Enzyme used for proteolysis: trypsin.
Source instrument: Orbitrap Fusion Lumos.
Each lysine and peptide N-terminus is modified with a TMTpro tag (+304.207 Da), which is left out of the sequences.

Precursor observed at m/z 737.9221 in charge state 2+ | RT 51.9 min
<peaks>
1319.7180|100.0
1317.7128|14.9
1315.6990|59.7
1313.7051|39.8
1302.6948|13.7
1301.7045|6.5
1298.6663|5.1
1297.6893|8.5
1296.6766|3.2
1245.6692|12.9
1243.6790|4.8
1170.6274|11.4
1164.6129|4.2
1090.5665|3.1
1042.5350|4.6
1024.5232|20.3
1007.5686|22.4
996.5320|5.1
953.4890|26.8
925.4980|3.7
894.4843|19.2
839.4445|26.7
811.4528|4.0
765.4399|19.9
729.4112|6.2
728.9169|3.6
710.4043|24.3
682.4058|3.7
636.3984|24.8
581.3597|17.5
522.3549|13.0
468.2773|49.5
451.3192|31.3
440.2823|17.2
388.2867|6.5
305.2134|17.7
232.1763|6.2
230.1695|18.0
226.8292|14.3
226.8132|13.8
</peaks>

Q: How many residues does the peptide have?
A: Number of residues: 7.

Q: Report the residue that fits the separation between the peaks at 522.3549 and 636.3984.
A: The gap equals 114.0435 and corresponds to asparagine (N), which has a residue mass of 114.0429.

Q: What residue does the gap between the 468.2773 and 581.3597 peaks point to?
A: The observed gap, 113.0824, agrees with the residue mass of leucine or isoleucine (L/I), 113.0841.

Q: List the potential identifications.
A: YLEENAK
Assignment confidence: 99%

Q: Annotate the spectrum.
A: 305.2134 (intact tag) | 440.2823 (a1+) | 451.3192 (y1+) | 468.2773 (b1+) | 522.3549 (y2+) | 581.3597 (b2+) | 636.3984 (y3+) | 682.4058 (a3+) | 710.4043 (b3+) | 728.9169 (precursor-H2O++) | 729.4112 (precursor-NH3++) | 765.4399 (y4+) | 811.4528 (a4+) | 839.4445 (b4+) | 894.4843 (y5+) | 925.4980 (a5+) | 953.4890 (b5+) | 996.5320 (a6+) | 1007.5686 (y6+) | 1024.5232 (b6+)

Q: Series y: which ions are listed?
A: y1, y2, y3, y4, y5 and y6.